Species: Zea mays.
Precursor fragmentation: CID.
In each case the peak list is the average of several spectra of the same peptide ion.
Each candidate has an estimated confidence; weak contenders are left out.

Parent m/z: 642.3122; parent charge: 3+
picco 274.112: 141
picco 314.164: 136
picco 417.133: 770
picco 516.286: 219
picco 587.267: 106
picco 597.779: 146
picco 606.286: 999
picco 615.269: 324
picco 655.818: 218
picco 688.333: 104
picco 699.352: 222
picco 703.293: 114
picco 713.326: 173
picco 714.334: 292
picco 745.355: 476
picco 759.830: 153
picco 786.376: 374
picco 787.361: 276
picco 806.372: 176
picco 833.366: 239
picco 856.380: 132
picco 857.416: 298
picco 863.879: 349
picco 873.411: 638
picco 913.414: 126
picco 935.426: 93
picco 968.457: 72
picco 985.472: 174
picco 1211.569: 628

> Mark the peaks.
699.352 → y6
786.376 → y7 +S
857.416 → y8 +A
985.472 → y9 +Q
1211.569 → y11 +PE
606.286 → y11²⁺
655.818 → y12²⁺ +V
713.326 → y13²⁺ +D
806.372 → y14²⁺ +W
863.879 → y15²⁺ +D
913.414 → y16²⁺ +V
314.164 → b3 +VVD
615.269 → b5 +WD
714.334 → b6 +V
968.457 → y9-NH3
597.779 → y11-NH3²⁺
587.267 → a5
417.133 → internal-DWD

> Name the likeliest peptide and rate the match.
VVDWDVPEQASGQHVMK
Match probability: 0.99

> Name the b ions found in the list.
b3, b5 and b6.

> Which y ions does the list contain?
y6, y7, y8, y9, y11, y12, y13, y14, y15 and y16.

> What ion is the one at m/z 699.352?
The signal at m/z 699.352 corresponds to y6, namely the last 6 residues (GQHVMK), charge 1+.